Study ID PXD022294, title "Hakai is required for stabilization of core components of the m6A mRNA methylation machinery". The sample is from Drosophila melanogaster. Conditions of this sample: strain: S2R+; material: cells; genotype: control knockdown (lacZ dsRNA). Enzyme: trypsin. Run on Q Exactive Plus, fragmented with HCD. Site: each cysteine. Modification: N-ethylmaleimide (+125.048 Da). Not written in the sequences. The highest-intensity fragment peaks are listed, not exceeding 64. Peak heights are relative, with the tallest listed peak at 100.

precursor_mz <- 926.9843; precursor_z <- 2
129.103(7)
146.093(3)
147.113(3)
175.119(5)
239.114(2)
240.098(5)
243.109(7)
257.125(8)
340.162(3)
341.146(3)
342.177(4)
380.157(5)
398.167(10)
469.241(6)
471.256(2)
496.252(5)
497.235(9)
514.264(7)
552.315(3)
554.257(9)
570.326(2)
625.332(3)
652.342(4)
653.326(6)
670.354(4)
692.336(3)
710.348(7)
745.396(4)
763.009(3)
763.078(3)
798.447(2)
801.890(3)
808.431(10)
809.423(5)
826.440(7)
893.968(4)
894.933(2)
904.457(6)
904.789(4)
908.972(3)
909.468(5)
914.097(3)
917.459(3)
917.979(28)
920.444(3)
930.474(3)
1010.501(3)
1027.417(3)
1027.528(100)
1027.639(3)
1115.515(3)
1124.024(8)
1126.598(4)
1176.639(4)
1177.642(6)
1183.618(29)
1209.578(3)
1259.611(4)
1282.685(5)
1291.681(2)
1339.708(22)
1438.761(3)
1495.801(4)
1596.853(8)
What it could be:
1. QQTGVGVGVPGGAGGNTAGLR (99%)
Modified residues: none; Formula: C76H129N27O27; Theoretical neutral mass: 1851.9551 Da; Error: -0.6 ppm; Backbone bonds with an ion: 10 of 20
Assigned peaks:
m/z 175.119: y1+
m/z 745.396: y8+
m/z 930.474: y11+
m/z 1027.528: y12+
m/z 1126.598: y13+
m/z 1183.618: y14+
m/z 1282.685: y15+
m/z 1339.708: y16+
m/z 1495.801: y18+
m/z 1596.853: y19+
m/z 257.125: b2+
m/z 514.264: b5+
m/z 670.354: b7+
m/z 826.440: b9+
m/z 1010.501: y12-NH3+
m/z 239.114: b2-H2O+
m/z 240.098: b2-NH3+
m/z 340.162: b3-H2O+
m/z 341.146: b3-NH3+
m/z 398.167: b4-NH3+
m/z 496.252: b5-H2O+
m/z 497.235: b5-NH3+
m/z 554.257: b6-NH3+
m/z 652.342: b7-H2O+
m/z 653.326: b7-NH3+
m/z 710.348: b8-NH3+
m/z 808.431: b9-H2O+
m/z 809.423: b9-NH3+
m/z 798.447: a9+
m/z 917.979: precursor-H2O++
m/z 243.109: int GGAG